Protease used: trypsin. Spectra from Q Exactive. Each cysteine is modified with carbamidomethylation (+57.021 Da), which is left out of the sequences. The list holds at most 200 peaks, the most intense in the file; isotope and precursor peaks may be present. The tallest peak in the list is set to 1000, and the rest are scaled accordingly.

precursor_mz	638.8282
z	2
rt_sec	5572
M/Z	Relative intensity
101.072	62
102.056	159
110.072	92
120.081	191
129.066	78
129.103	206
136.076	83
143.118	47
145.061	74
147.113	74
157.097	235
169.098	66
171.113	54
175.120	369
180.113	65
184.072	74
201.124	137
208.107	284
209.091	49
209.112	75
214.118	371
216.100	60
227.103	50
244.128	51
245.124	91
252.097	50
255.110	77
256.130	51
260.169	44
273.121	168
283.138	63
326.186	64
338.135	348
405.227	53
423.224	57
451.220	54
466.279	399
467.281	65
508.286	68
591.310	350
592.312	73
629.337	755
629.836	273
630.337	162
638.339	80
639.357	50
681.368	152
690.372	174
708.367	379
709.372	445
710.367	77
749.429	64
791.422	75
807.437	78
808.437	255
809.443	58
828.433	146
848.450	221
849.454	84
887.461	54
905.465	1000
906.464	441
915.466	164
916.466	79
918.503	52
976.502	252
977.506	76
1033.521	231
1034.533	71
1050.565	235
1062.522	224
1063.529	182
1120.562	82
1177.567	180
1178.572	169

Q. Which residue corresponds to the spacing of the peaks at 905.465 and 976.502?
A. The distance between the peaks is 71.037, which fits the residue mass of alanine (A), 71.037.

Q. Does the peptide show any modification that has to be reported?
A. Negative.

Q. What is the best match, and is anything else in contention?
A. VGSGAGGTVWMVR
Est. probability: 99%
Competing matches: none

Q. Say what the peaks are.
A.
129.10	a2
157.10	b2
175.12	y1
216.10	internal SGA
244.13	b3
273.12	internal GSGA
283.14	b4-H2O
405.23	y3
591.31	y4
592.31	y4 isotope
690.37	y5
791.42	y6
848.45	y7
849.45	y7 isotope
887.46	y8-H2O
905.47	y8
906.46	y8 isotope
976.50	y9
977.51	y9 isotope
1033.52	y10
1034.53	y10 isotope
1120.56	y11
1177.57	y12
1178.57	y12 isotope

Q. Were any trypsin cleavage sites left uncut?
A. Zero missed sites.